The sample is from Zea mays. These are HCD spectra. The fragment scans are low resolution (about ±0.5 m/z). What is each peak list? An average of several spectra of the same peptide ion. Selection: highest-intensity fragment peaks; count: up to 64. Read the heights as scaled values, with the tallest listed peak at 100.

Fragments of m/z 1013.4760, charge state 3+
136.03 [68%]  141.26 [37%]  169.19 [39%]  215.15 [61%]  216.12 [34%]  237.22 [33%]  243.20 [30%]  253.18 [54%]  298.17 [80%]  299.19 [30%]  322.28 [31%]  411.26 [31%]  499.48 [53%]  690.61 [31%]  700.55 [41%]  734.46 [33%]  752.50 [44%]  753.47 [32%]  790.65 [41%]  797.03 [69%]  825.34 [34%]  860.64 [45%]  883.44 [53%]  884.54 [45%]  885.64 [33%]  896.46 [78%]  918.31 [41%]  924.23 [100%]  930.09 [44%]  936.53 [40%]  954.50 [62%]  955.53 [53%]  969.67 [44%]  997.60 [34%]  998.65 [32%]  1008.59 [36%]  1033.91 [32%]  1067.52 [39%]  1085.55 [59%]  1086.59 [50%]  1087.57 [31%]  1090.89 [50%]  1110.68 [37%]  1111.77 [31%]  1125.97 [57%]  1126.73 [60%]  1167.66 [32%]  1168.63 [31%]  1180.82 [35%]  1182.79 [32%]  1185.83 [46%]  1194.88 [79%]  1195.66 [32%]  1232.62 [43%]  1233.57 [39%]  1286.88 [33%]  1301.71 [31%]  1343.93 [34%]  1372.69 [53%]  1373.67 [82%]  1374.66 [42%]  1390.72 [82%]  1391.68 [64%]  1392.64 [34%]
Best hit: EIADADHMAMFSAPAELAGHLAHIANTYA
Reliability: very likely
Alternatives: n/a
Intensity explained: 34% | Backbone bonds with an ion: 10 of 28 | Order taken from the database: E1-I2, A3-H7, S12-A13, P14-A18, H20-T27, Y28-A29
Matched peaks: b13+ at 1390.72, immonium Y at 136.03, b13+ isotope at 1391.68, b9+ at 954.50, b10+ at 1085.55, y2+ at 253.18, b8+ at 883.44, b13-H2O+ at 1372.69, b10+ isotope at 1086.59, y17++ or y8+ at 860.64, b7+ at 752.50, b11+ at 1232.62, b18++ or b9-H2O+ at 936.53, b10-H2O+ at 1067.52, b11+ isotope at 1233.57, y10+ at 1110.68, y16++ at 825.34, y11+ at 1167.66, b4-H2O+ at 411.26, y10+ isotope at 1111.77, b2+ at 243.20